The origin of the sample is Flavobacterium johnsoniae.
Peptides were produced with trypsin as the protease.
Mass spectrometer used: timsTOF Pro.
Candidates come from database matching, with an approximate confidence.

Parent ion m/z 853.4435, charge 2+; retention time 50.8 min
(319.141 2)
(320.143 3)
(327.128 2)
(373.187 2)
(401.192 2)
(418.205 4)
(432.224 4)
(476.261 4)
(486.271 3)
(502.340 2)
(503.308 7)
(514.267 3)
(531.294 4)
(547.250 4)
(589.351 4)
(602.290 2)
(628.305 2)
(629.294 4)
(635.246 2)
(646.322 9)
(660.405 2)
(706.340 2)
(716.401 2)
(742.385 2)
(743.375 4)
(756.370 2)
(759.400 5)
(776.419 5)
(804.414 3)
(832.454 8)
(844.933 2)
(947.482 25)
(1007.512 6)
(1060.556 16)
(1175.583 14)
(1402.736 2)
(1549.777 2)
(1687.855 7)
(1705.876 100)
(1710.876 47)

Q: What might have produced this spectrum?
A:
1) VGFNLDLN(+0.98)GDASTLLR 0.98

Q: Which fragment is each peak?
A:
502.340: y4
660.405: y6
832.454: y8
947.482: y9
1060.556: y10
1175.583: y11
1402.736: y13
1549.777: y14
418.205: b4
531.294: b5
646.322: b6
759.400: b7
514.267: b5-NH3
628.305: b6-H2O
629.294: b6-NH3
742.385: b7-NH3
844.933: p-NH3 2+
1705.876: p
319.141: int(GFN)
432.224: int(GFNL)

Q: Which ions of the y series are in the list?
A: y4, y6, y8, y9, y10, y11, y13 and y14.